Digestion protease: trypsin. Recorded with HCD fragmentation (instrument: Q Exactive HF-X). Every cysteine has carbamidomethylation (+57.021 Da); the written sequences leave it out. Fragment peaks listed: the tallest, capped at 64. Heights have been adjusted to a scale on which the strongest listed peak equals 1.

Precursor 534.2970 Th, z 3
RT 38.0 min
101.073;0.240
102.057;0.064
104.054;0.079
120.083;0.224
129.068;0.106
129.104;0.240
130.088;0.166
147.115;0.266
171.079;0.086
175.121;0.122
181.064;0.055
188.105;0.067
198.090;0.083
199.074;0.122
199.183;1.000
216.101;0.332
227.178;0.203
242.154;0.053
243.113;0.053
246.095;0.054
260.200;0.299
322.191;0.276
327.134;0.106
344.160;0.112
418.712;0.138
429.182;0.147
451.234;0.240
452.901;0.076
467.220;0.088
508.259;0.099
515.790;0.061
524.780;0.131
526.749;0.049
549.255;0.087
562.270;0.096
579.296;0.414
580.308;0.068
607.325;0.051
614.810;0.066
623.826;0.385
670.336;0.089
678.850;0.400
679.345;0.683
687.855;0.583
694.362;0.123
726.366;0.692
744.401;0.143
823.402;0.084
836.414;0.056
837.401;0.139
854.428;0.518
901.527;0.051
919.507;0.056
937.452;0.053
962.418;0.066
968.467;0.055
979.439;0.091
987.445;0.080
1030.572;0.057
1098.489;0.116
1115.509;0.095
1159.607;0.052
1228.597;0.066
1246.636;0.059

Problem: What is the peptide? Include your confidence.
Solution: LIQSEEENRLEIK
Reliability: 99%

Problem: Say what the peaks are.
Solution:
m/z 147.115: y1
m/z 260.200: y2
m/z 901.527: y7
m/z 1030.572: y8
m/z 515.790: y8²⁺
m/z 1159.607: y9
m/z 580.308: y9²⁺
m/z 1246.636: y10
m/z 623.826: y10²⁺
m/z 687.855: y11²⁺
m/z 744.401: y12²⁺
m/z 227.178: b2
m/z 129.104: y1-H2O
m/z 130.088: y1-NH3
m/z 614.810: y10-H2O²⁺
m/z 678.850: y11-H2O²⁺
m/z 679.345: y11-NH3²⁺
m/z 199.183: a2
m/z 188.105: internal QS-CO
m/z 198.090: internal QS-H2O
m/z 216.101: internal QS
m/z 242.154: internal IQ
m/z 101.073: immonium Q
m/z 102.057: immonium E
Likely also present: MNESVFEGR [z=2] - y1 175.121, b2 246.095, y4 508.259, y5 607.325, y6 694.362, y7 823.402, y8 937.452